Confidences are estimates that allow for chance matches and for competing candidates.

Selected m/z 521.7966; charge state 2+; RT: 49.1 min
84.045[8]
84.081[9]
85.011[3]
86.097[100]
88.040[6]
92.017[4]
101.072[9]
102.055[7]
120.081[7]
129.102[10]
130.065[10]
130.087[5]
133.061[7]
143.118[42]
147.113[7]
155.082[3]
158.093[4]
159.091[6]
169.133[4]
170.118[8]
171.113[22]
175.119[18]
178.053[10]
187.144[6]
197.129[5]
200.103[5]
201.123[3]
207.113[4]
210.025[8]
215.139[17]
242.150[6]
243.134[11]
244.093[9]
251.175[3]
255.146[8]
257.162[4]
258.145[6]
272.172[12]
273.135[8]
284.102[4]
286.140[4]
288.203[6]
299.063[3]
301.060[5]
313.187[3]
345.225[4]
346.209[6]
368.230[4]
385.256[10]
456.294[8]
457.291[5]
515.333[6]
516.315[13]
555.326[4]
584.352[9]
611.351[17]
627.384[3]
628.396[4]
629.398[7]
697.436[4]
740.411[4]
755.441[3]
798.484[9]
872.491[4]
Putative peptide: GLDQLGLAQK
Confidence: 0.90
Modifications: none | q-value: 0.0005 | Residues the ladder does not order: G1-L2, G6-L7, A8-Q9
Fragment ions:
| m/z | ion |
|---|---|
| 84.045 | Q-NH3 immonium |
| 84.081 | K-NH3 immonium |
| 86.097 | L/I immonium |
| 88.040 | D immonium |
| 101.072 | Q immonium |
| 129.102 | y1-H2O |
| 130.087 | y1-NH3 |
| 143.118 | a2 |
| 147.113 | y1 |
| 171.113 | b2 |
| 242.150 | internal-GLA |
| 257.162 | y2-H2O |
| 258.145 | a3 |
| 286.140 | b3 |
| 313.187 | internal-LAQ |
| 346.209 | y3 |
| 516.315 | y5 |
| 629.398 | y6 |
| 872.491 | y8 |
Another precursor seems to contribute: IETLQAIPR (2+, m/z 520.81): y1 175.119, b2 243.134, y2 272.172, y3 385.256, y4 456.294, y5 584.352, y6 697.436, y7 798.484

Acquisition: The material is from Mycolicibacterium smegmatis MC2 155. Recorded for this sample: strain: MC2155; treatment: anti-FLAG co-immunoprecipitation. Proteolysis: trypsin. Instrument = Q Exactive.